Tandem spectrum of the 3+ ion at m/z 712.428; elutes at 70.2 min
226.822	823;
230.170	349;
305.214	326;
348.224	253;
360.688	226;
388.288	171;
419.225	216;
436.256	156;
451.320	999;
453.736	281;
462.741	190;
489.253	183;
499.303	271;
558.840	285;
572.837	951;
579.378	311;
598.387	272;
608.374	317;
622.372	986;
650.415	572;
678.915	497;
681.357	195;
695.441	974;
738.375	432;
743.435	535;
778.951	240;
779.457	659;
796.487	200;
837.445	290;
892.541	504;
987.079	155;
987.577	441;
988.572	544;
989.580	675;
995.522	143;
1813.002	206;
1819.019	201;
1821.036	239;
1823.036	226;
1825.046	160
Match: (tmtpro)-MK(tmtpro)EFVIEAQK(tmtpro) (prob. 0.99)
Bonds covered: 8 of 9
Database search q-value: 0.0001
Taxon: Bdellovibrio bacteriovorus
Marked peaks: 305.214: intact tag; 436.256: b1; 451.320: y1; 499.303: b3(2+); 572.837: b4(2+); 579.378: y2; 622.372: b5(2+); 650.415: y3; 678.915: b6(2+); 743.435: b7(2+); 778.951: b8(2+); 779.457: y4; 892.541: y5
Looks chimeric with: (tmtpro)-AM(ox)ASGVSAC(cam)LATPFK(tmtpro), charge 3, m/z 712.39; its peaks: 598.387: y2; 681.357: b4; 695.441: y3; 738.375: b5; 796.487: y4; 837.445: b6

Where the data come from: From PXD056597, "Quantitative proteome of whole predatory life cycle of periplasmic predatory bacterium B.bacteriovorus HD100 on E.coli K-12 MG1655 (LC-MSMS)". The sample derives from Bdellovibrio bacteriovorus HD100. The proteins were cleaved with trypsin. What were the spectra measured on? Orbitrap Fusion Lumos.